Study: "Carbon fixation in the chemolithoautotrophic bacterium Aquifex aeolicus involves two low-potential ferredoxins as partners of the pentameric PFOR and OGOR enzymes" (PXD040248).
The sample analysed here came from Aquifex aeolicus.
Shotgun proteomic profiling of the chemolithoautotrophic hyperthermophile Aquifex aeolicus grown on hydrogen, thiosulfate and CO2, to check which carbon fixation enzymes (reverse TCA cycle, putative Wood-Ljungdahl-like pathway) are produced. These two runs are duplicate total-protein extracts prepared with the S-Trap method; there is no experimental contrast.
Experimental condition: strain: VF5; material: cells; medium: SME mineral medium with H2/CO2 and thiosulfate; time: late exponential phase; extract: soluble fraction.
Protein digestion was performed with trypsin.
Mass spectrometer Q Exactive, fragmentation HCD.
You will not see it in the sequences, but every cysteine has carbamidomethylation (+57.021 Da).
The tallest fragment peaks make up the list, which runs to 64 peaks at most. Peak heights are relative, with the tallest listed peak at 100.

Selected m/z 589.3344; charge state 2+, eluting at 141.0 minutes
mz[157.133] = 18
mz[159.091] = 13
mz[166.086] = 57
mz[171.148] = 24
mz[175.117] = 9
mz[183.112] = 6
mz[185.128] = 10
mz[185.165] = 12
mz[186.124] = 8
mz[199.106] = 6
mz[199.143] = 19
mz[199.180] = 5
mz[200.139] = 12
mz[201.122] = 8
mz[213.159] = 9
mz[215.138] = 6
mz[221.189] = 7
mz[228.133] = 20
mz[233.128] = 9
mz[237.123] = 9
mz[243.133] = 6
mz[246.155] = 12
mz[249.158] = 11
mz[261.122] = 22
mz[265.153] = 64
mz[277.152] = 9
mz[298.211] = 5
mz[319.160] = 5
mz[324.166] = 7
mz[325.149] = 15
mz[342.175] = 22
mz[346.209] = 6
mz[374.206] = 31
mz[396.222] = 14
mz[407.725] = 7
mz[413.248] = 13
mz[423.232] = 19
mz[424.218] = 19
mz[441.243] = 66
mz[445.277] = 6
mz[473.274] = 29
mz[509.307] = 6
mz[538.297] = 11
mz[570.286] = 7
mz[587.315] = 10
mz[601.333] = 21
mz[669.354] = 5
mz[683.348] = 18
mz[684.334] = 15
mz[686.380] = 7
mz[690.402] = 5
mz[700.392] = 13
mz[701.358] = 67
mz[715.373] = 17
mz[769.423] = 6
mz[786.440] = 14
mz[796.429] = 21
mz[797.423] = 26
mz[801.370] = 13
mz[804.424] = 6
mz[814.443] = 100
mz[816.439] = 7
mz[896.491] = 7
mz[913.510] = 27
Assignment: QVNVPYIVVF
Assignment confidence: very high
Formula: C58H88N12O14
Theoretical neutral mass: 1176.6543 Da
Matched intensity: 73%
Bonds covered: 8 of 9
From protein: Elongation factor Tu (tufA, O66429)
Residues: 129-138
Measured neutral mass: 1176.654 Da
Termini: one end was not made by the enzyme
Order not shown by the fragments: Q1-V2
Peak labels:
* 166.086 = y1
* 171.148 = internal VV-CO
* 185.165 = internal IV-CO
* 199.143 = internal VV
* 200.139 = a2
* 213.159 = internal IV
* 228.133 = b2
* 233.128 = internal PY-CO
* 249.158 = internal YI-CO
* 261.122 = internal PY
* 265.153 = y2
* 277.152 = internal YI
* 324.166 = b3-H2O
* 325.149 = b3-NH3
* 342.175 = b3
* 346.209 = y3-H2O
* 374.206 = internal PYI
* 413.248 = a4
* 423.232 = b4-H2O
* 424.218 = b4-NH3
* 441.243 = b4
* 473.274 = internal VPYI
* 538.297 = b5
* 683.348 = b6-H2O
* 684.334 = b6-NH3
* 701.358 = b6
* 796.429 = b7-H2O
* 797.423 = b7-NH3
* 814.443 = b7
* 896.491 = b8-NH3
* 913.510 = b8